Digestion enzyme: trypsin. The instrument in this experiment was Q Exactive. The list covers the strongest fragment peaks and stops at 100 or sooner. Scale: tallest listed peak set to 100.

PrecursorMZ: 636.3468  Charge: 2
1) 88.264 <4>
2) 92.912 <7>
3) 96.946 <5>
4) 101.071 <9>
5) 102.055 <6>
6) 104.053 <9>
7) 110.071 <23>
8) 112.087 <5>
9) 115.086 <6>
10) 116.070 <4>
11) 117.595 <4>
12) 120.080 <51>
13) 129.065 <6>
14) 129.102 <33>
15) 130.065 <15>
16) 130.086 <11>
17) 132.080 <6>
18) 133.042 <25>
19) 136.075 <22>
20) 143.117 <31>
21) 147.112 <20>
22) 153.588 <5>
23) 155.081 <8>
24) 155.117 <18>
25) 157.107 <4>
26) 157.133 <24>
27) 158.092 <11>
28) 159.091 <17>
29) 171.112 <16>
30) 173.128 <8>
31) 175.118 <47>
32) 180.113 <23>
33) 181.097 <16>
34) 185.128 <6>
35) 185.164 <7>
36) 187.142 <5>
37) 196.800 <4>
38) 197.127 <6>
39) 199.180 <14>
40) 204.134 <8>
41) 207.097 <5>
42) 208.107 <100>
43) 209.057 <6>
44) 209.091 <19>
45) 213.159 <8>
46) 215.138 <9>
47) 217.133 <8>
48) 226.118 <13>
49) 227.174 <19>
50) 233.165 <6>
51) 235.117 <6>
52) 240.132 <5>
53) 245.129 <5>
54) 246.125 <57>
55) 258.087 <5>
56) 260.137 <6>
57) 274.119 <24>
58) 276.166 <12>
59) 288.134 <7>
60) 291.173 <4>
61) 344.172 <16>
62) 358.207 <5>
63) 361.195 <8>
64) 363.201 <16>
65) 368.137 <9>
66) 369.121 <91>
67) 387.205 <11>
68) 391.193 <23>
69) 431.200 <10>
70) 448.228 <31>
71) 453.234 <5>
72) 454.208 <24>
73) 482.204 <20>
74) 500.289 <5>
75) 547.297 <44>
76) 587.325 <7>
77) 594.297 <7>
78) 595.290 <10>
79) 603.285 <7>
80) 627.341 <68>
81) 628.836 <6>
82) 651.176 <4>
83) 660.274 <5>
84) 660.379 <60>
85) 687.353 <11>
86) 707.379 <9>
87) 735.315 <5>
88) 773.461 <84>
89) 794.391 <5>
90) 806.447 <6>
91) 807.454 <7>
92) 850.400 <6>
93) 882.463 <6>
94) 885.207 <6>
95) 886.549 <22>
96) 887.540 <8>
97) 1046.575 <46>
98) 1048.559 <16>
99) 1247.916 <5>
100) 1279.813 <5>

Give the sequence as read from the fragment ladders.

The precursor m/z of 636.3468 at charge 2+ translates to a neutral mass of 1270.679 Da.

y series, C-terminal residue first, counted from water plus a proton (19.018):
y1 175.118: +156.100 = R
y2 361.195: +186.077 = W
y3 448.228: +87.033 = S
y4 547.297: +99.069 = V
y5 660.379: +113.082 = L/I
y6 773.461: +113.082 = L/I
y7 886.549: +113.088 = L/I
y8 1046.575: +160.026 = C(+57.02)
Between the last y ion and the whole peptide (MH+): 225.11 = perhaps P + Q (order unknown)

That gives [225.11 Da]C[Carbamidomethyl]LLLVSWR; these steps do not settle the rest. Leu and Ile weigh the same, so both are written L.

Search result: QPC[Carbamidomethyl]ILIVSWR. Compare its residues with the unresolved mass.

Gap 225.11 -> QP (225.111)
Whole peptide: calculated 1270.686 Da, measured 1270.679.

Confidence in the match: 0.99
Assigned peaks: 175.12 = y1 | 361.20 = y2 | 448.23 = y3 | 547.30 = y4 | 660.38 = y5 | 773.46 = y6 | 886.55 = y7 | 1046.58 = y8 | 226.12 = b2 | 157.11 = y1-H2O | 158.09 = y1-NH3 | 344.17 = y2-NH3 | 431.20 = y3-NH3 | 208.11 = b2-H2O | 209.09 = b2-NH3 | 368.14 = b3-H2O | 369.12 = b3-NH3 | 482.20 = b4-NH3 | 594.30 = b5-H2O | 595.29 = b5-NH3 | 707.38 = b6-H2O | 806.45 = b7-H2O | 101.07 = a1 | 627.34 = precursor-H2O^2 | 185.16 = internal IV-CO | 199.18 = internal IL-CO | 213.16 = internal IV | 227.17 = internal IL | 246.13 = internal C[Carbamidomethyl]I-CO | 258.09 = internal PC[Carbamidomethyl] | 274.12 = internal C[Carbamidomethyl]I | 387.21 = internal C[Carbamidomethyl]IL | 500.29 = internal C[Carbamidomethyl]ILI | 112.09 = imm(R-NH3) | 133.04 = imm(C(cam)) | 159.09 = imm(W)